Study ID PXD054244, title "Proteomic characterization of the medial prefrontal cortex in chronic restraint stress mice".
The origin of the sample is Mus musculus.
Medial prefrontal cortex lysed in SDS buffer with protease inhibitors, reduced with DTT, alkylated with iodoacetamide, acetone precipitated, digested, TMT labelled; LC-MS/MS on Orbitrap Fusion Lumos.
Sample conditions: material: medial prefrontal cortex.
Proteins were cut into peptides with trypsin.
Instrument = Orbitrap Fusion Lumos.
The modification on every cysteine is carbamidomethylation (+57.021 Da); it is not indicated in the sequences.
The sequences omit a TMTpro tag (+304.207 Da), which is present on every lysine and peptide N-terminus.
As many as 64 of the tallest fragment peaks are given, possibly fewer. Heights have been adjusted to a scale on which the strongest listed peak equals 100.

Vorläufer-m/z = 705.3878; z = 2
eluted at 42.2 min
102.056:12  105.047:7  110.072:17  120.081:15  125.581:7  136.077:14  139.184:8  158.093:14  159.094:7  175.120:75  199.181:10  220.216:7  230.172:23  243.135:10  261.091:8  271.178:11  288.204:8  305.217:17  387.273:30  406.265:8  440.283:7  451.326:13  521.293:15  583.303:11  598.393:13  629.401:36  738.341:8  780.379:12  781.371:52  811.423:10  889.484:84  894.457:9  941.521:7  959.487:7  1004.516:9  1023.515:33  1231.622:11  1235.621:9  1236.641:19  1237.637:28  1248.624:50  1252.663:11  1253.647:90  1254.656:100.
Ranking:
1) TDMELEVLR (very strong)
PTMs: only the fixed ones
Calculated monoisotopic mass: 1408.7557 Da
Cleavages seen: 7 of 8
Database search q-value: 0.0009
Protein's organism: Mus musculus
Stretches of unproven order: M3-E4
Ion assignments:
102.06 → Imm-E
158.09 → y1-NH3
175.12 → y1
243.14 → internal-EL
261.09 → internal-ME
271.18 → y2-NH3
288.20 → y2
305.22 → whole tag
387.27 → y3
406.27 → b1
521.29 → b2
629.40 → y5
781.37 → b4
889.48 → y7
894.46 → b5
1004.52 → y8
1023.52 → b6